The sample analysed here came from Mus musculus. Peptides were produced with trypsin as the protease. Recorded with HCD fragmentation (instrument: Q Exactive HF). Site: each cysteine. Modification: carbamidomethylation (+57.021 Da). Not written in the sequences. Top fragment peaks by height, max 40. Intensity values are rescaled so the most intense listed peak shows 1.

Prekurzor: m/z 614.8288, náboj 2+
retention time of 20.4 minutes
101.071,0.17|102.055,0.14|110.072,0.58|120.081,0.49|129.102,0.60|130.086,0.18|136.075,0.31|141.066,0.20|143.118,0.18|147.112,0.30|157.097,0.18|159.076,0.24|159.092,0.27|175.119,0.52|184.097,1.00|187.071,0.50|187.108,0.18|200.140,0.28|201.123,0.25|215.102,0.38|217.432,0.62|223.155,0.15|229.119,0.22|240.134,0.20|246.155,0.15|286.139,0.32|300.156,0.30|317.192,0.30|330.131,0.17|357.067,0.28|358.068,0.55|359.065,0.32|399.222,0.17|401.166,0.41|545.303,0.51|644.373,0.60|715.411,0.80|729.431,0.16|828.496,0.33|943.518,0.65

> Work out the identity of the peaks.
y6 (715.411), y8 (943.518), y5 (644.373), y1 (175.119), y4 (545.303), b2 (187.071), b4 (401.166), y7 (828.496), b3 (286.139), y3 (317.192), DLA internal (300.156), a2 (159.076), AVK[Succinyl] internal (399.222), DVD internal (330.131), y2 (246.155)

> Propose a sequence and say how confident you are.
ADVDLAVK[Succinyl]AAR, 99%